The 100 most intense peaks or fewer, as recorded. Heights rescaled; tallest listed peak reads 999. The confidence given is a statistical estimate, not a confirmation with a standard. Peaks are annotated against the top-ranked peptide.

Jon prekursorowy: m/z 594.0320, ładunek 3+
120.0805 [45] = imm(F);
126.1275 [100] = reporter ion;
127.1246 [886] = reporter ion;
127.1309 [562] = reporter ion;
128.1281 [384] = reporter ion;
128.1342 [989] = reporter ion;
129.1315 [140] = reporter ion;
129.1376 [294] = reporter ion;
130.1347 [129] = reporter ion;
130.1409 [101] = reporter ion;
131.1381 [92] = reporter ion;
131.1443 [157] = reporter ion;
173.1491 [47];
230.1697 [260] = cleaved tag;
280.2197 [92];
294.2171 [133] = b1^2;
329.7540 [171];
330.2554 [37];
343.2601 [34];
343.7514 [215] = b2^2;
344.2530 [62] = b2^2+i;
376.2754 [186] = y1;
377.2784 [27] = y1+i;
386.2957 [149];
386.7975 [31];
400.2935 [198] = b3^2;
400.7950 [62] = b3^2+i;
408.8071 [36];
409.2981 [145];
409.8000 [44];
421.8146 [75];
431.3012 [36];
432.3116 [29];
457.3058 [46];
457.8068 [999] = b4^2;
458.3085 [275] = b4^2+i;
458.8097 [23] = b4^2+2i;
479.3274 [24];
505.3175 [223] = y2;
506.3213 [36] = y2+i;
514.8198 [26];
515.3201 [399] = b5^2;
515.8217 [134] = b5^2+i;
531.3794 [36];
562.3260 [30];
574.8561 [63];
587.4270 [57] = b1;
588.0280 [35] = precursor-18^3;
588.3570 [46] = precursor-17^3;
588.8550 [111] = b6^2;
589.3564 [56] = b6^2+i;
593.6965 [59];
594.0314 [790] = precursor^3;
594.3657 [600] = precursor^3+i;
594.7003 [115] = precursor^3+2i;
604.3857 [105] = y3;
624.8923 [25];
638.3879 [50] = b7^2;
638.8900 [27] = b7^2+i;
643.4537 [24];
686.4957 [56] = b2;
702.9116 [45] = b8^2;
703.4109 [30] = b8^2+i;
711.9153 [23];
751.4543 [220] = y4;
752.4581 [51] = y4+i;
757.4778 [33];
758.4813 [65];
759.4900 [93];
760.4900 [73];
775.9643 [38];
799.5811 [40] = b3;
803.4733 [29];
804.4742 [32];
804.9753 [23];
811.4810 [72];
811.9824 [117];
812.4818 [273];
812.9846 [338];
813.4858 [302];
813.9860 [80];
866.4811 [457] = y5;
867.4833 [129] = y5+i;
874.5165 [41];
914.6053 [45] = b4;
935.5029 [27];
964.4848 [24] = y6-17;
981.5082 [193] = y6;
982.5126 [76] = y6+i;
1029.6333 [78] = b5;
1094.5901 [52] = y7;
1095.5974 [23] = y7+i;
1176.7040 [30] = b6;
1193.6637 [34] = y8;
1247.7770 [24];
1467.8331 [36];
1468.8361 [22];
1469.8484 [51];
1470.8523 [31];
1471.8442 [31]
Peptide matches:
1) [TMT6plex]-K[TMT6plex]VIN[Deamidated]DFVEK[TMT6plex] (almost certain, 99%)
Modifications: a TMT 6/10/11-plex tag on the N-terminus, a TMT 6/10/11-plex tag on K1, deamidation on N4 and a TMT 6/10/11-plex tag on K9
Molecular formula: C74[13C]12H141N14[15N]3O22
Error: -0.5 ppm
Explained intensity: 77%
Backbone bonds with an ion: 8 of 8
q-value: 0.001
Precursor neutral mass: 1779.074 Da
Order taken from the database: none

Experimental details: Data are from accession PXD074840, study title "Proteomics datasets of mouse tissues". Sample source (organism): Mus musculus. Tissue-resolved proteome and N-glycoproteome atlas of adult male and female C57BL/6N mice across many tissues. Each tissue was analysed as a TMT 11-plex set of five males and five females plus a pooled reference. Conditions of this sample: strain: C57BL/6N; sex: male and female mixed in TMT set. Digestion protease: trypsin. Setup: Orbitrap Exploris 240, HCD.